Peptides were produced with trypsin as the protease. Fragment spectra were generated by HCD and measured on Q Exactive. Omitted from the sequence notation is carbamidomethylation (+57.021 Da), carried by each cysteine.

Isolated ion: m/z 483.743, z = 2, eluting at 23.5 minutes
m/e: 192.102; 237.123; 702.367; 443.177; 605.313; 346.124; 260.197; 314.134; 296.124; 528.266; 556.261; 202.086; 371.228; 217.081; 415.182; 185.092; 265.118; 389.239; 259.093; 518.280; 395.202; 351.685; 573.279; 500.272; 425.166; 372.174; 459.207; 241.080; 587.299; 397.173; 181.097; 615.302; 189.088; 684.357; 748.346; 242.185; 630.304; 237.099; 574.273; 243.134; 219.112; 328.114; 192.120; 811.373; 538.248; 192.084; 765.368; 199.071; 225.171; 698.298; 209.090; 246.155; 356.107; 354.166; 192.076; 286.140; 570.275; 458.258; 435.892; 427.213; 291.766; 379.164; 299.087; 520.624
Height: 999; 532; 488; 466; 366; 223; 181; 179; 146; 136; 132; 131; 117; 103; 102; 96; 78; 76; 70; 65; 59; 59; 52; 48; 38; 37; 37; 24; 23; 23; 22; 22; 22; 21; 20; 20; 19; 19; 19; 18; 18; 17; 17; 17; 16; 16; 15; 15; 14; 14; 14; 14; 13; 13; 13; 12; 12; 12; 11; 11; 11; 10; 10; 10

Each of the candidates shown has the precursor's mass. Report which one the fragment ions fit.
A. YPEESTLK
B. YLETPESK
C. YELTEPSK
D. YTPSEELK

The peptide is YTPSEELK (D). Matches among the b and y ions: 1 for A, 0 for B, 0 for C and 7 for D.

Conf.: near certain, 99%
Peak identities:
a2+ 237.123
y6+ 702.367
int. PSEE 443.177
y5+ 605.313
int. SEE 346.124
y2+ 260.197
int. PSE 314.134
int. PSE-H2O 296.124
int. PSEEL 556.261
y3-H2O+ 371.228
int. TPSE 415.182
b2+ 265.118
y3+ 389.239
y4+ 518.280
y6++ 351.685
y4-H2O+ 500.272
int. EEL 372.174
int. SEEL 459.207
y5-H2O+ 587.299
y6-H2O+ 684.357
y2-H2O+ 242.185
int. SEE-H2O 328.114
int. EEL-H2O 354.166
int. TPS 286.140